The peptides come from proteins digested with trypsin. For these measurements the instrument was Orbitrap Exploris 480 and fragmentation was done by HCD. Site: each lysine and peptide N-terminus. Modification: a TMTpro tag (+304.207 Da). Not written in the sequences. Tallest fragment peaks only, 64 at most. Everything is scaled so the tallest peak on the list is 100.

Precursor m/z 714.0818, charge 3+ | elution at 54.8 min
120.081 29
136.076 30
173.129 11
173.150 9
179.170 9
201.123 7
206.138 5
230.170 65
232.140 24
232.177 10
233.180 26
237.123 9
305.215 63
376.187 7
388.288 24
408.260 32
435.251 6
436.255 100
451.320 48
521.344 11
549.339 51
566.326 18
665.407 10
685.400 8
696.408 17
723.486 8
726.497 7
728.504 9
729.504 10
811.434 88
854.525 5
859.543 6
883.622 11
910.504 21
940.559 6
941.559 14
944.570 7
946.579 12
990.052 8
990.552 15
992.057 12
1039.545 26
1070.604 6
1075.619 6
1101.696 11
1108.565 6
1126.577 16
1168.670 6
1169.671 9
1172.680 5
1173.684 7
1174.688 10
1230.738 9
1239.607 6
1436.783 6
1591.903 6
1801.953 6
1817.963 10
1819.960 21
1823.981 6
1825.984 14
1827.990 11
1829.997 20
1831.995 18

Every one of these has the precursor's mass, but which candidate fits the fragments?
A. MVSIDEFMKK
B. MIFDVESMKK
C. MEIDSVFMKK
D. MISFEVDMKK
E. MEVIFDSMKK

The answer is MIFDVESMKK, option B.

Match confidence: very high
Peak assignments: {"imm F": 120.08, "tag ion": 305.22, "internal IFD": 376.19, "a1+": 408.26, "b1+": 436.26, "y1+": 451.32, "a2+": 521.34, "b2+": 549.34, "y6++": 665.41, "b3+": 696.41, "b4+": 811.43, "y2+": 883.62, "b5+": 910.50, "b6+": 1039.55, "y4+": 1101.70, "b7-H2O+": 1108.57, "b7+": 1126.58, "y5+": 1230.74, "b8-H2O+": 1239.61, "y8+": 1591.90}